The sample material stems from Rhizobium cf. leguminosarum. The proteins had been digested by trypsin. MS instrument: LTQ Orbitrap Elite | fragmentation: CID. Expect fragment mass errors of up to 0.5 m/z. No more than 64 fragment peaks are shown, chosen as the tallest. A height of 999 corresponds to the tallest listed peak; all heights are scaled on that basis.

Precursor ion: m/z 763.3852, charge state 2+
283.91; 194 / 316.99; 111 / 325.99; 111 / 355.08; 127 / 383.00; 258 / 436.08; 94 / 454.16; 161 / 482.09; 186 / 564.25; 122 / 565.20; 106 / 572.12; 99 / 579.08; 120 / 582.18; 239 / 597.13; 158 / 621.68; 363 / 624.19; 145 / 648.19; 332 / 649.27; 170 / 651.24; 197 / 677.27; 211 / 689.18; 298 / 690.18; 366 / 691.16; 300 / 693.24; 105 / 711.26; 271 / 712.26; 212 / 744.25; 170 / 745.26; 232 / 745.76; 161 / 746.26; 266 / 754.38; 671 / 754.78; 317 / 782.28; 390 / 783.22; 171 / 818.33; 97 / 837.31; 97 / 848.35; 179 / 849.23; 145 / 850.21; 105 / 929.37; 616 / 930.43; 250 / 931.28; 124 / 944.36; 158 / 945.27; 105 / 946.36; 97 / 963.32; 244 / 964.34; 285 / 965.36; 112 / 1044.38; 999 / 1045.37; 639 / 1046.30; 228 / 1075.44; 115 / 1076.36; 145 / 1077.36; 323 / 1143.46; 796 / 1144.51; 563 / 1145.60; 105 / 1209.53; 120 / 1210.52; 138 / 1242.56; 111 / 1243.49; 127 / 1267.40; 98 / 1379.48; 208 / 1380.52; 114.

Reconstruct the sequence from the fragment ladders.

Precursor: m/z 763.3852; charge: 2+; neutral mass: 1524.756 Da.

y series from the C-terminal end, starting value H2O + H+ (19.018):
y? 316.99: +297.97 = a stretch of undetermined residues
y? 454.16: +137.17 = H
y? 582.18: +128.02 = K/Q
y? 711.26: +129.08 = E
y? 782.28: +71.02 = A
y? 929.37: +147.09 = F
y? 1044.38: +115.01 = D
y? 1143.46: +99.08 = V
y? 1242.56: +99.10 = V
What is left from the last y ion to MH+: 283.20 = a gap, perhaps P + W

The b series goes from the N-terminus, and its starting value is a proton (1.007):
b? 283.91: +282.90 = a gap, perhaps P + W
b? 383.00: +99.09 = V
b? 482.09: +99.09 = V
b? 597.13: +115.04 = D
b? 744.25: +147.12 = F
b? 944.36: +200.11 = a gap, perhaps A + E, or L/I + S, or T + V
b? 1209.53: +265.17 = a gap, perhaps H + K/Q
b? 1379.48: +169.95 = a gap, perhaps A + V, or G + L/I
What is left from the last b ion to MH+ less water: 128.27 = K/Q

Combined: {282.90}VVDFAE(K/Q)H{169.95}(K/Q). These steps give only the mass of each gap.

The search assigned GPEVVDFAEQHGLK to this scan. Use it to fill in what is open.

282.90 = GPE (calculated 283.117)
169.95 = GL (calculated 170.106)
Its calculated mass is 1524.757 Da, and the precursor gives 1524.756.

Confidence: very high, 99%
Fragment assignments: 1044.38 is y9, 1143.46 is y10, 754.38 is parent-H2O²⁺, 1045.37 is y9+i, 929.37 is y8, 1144.51 is y10+i, 782.28 is y7, 690.18 is b13²⁺, 621.68 is y11²⁺, 711.26 is y6, 383.00 is b4, 930.43 is y8+i, 582.18 is y5, 1379.48 is b13, 283.91 is b3, 482.09 is b5, 783.22 is y7+i, 744.25 is b7, 454.16 is y4, 944.36 is b9, 597.13 is b6, 355.08 is a4, 564.25 is y5-H2O, 1209.53 is b11, 579.08 is b6-H2O, 1380.52 is b13+i, 316.99 is y3, 1242.56 is y11, 945.27 is b9+i, 693.24 is y6-H2O, 436.08 is y4-H2O